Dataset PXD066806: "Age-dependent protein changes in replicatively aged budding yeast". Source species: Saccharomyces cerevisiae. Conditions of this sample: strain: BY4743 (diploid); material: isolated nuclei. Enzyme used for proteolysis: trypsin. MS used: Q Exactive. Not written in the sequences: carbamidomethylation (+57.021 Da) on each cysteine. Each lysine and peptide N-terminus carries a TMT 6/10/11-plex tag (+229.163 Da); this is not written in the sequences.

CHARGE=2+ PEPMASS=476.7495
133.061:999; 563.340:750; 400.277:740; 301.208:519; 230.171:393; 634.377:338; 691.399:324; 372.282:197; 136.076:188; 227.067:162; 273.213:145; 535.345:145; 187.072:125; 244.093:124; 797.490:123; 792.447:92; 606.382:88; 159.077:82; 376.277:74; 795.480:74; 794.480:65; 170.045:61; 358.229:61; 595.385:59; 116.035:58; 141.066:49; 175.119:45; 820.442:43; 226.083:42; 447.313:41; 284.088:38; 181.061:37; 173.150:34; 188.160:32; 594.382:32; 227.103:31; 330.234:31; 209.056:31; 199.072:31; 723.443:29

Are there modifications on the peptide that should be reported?
No, none to report.

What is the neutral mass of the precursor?
A neutral mass of 951.484 Da follows from (m/z − 1.00728) × 2.

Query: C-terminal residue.
N, asparagine.

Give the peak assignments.
mz,ion
133.061,y1 +N
301.208,b1 +A
400.277,b2 +V
563.340,b3 +Y
634.377,b4 +A
691.399,b5 +G
820.442,b6 +E
116.035,y1-NH3
244.093,y2-H2O
273.213,a1
372.282,a2
535.345,a3
606.382,a4
792.447,a6
159.077,int GE-CO
187.072,int GE
136.076,Y immonium
230.171,whole tag

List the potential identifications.
- AVYAGEN 98%

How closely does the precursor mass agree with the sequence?
The error is -2.1 ppm relative to the theoretical m/z of 476.7505.

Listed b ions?
b1, b2, b3, b4, b5 and b6.